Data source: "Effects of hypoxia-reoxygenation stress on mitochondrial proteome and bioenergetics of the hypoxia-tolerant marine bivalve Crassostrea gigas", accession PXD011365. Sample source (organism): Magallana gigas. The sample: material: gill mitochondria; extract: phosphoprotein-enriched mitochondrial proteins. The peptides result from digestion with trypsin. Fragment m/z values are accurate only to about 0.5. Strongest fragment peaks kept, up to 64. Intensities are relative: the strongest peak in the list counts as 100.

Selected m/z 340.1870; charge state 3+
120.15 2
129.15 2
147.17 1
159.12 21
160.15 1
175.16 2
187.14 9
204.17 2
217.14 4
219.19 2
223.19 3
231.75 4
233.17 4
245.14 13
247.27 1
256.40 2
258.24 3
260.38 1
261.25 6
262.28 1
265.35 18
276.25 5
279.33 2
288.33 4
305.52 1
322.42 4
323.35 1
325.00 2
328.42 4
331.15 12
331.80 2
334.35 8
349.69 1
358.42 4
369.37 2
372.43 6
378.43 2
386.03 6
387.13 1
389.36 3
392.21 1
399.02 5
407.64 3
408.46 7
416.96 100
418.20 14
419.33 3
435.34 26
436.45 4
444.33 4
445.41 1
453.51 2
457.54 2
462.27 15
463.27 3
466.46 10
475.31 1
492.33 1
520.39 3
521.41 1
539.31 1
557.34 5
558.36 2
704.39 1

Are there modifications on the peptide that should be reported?
The answer is no.

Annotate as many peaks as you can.
276.25 y2 +EK
462.27 y3 +W
288.33 y4^2 +L
416.96 y6^2 +KE
466.46 y7^2 +V
187.14 b2 +SV
557.34 b5 +KEL
372.43 b6^2 +W
258.24 y2-H2O
159.12 immonium W
463.27 y3+i
558.36 b5+i

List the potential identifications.
SVKELWEK, probability 0.85

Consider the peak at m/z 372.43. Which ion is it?
For m/z 372.43, the assignment is b6^2: the first 6 residues (SVKELW), charge 2+.